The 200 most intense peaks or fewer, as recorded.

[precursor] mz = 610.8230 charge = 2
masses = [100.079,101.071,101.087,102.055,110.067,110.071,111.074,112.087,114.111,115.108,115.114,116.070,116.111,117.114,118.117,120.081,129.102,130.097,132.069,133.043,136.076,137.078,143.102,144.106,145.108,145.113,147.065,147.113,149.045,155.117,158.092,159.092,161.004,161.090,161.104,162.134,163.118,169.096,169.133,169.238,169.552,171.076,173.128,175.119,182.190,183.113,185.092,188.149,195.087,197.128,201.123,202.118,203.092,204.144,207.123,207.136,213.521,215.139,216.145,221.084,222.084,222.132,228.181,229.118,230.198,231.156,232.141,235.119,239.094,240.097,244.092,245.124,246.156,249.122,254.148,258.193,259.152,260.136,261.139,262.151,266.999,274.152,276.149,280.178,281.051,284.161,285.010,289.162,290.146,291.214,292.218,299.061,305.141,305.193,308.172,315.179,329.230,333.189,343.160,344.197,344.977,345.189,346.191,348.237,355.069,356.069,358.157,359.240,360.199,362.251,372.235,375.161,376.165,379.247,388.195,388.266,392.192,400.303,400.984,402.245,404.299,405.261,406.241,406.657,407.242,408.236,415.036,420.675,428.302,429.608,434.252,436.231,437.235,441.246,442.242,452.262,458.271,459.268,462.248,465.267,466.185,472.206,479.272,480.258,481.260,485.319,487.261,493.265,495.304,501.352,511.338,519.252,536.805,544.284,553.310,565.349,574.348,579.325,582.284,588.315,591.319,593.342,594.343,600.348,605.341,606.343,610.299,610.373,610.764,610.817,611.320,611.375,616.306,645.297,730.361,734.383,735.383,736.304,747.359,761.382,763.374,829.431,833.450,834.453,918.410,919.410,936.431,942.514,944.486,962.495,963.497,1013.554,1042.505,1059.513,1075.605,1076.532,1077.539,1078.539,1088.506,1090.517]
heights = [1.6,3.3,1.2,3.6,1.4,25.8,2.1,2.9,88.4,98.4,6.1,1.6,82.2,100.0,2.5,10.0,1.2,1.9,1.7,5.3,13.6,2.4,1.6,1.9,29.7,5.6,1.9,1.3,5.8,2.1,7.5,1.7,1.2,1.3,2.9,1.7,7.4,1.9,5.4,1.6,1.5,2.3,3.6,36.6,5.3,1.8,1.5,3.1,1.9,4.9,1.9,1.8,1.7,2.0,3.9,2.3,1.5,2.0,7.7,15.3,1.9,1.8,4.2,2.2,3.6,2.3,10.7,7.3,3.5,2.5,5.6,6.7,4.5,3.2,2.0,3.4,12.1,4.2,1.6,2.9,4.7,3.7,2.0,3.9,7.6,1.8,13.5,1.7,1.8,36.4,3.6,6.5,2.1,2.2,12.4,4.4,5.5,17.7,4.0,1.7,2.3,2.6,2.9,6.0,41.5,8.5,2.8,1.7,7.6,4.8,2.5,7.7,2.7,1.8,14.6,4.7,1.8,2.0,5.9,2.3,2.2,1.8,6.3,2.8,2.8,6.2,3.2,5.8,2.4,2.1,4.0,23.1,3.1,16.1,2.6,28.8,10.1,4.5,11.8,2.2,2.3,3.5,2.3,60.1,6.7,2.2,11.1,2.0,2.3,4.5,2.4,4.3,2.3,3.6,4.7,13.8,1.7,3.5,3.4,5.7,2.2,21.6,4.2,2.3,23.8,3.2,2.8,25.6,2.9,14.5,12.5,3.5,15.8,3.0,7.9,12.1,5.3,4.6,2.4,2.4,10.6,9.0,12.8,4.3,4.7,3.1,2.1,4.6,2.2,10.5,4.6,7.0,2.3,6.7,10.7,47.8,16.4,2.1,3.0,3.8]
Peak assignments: 175.119 y1 | 262.151 y2 | 458.271 y4 | 605.341 y5 | 734.383 y6 | 833.450 y7 | 962.495 y8 | 259.152 b1 | 388.195 b2 | 487.261 b3 | 616.306 b4 | 763.374 b5 | 158.092 y1-NH3 | 245.124 y2-NH3 | 344.197 y3-NH3 | 441.246 y4-NH3 | 588.315 y5-NH3 | 944.486 y8-H2O | 231.156 a1 | 360.199 a2 | 459.268 a3 | 735.383 a5 | 284.161 int. PVS | 102.055 Imm-E | 112.087 Imm-R-NH3 | 120.081 Imm-F | 145.108 whole tag | 114.111 reporter ion | 115.108 reporter ion | 115.114 reporter ion | 116.111 reporter ion | 117.114 reporter ion | 118.117 reporter ion M+1 | 606.343 y5 M+1 | 834.453 y7 M+1 | 963.497 y8 M+1
Peptide: [iTRAQ4plex]-NEVEFPVSR
Certainty: 0.99
PTMs: an iTRAQ 4-plex tag on the N-terminus
Molecular formula: C51[13C]3H85N14[15N]O17
Share of listed intensity explained: 41%
Species: Mus musculus

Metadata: The sample originates from Mus musculus. Recorded for this sample: material: sperm; itraq mix: Cmtm4 knockout and wild type. Enzyme used for proteolysis: trypsin. Which instrument? Q Exactive.